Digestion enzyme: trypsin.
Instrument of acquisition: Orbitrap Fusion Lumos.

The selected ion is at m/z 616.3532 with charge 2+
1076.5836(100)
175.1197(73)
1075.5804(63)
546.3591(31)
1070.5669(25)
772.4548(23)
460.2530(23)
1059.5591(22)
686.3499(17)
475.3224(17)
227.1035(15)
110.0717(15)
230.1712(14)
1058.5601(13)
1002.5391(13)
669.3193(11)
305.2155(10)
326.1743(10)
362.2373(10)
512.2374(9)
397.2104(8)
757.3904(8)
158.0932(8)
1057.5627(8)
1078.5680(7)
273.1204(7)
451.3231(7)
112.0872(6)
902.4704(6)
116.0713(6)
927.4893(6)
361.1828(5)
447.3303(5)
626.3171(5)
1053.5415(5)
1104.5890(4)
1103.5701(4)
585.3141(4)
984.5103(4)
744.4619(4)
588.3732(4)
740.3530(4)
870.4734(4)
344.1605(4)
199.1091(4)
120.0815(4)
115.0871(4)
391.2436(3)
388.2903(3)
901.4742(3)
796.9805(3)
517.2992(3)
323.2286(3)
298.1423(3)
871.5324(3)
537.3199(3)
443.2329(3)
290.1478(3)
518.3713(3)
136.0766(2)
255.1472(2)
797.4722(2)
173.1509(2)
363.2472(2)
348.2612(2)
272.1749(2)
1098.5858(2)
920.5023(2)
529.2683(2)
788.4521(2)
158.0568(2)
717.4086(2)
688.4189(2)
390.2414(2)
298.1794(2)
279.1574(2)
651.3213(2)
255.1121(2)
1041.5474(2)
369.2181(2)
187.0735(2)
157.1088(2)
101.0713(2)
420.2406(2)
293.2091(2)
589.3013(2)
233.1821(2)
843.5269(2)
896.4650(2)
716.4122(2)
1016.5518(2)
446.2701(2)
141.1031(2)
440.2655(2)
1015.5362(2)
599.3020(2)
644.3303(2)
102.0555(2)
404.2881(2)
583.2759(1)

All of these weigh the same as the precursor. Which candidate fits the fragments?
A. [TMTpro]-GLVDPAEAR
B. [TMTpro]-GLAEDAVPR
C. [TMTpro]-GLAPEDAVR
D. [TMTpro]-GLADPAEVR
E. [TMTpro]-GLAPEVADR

It's E: [TMTpro]-GLAPEVADR. Ion types: b and y; matched: 5 for A, 9 for B, 10 for C, 7 for D and 13 for E.

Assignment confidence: firm, 99%
Ion assignments: 175.1197 [y1]; 290.1478 [y2]; 361.1828 [y3]; 460.2530 [y4]; 589.3013 [y5]; 686.3499 [y6]; 757.3904 [y7]; 870.4734 [y8]; 362.2373 [b1]; 475.3224 [b2]; 546.3591 [b3]; 772.4548 [b5]; 871.5324 [b6]; 157.1088 [y1-18]; 158.0932 [y1-17]; 273.1204 [y2-17]; 344.1605 [y3-17]; 669.3193 [y6-17]; 740.3530 [y7-17]; 447.3303 [a2]; 744.4619 [a5]; 843.5269 [a6]; 298.1423 [int. APE]; 326.1743 [int. PEV]; 397.2104 [int. APEV]; 512.2374 [int. PEVAD]; 102.0555 [imm. E]; 112.0872 [imm. R-17]; 305.2155 [cleaved tag]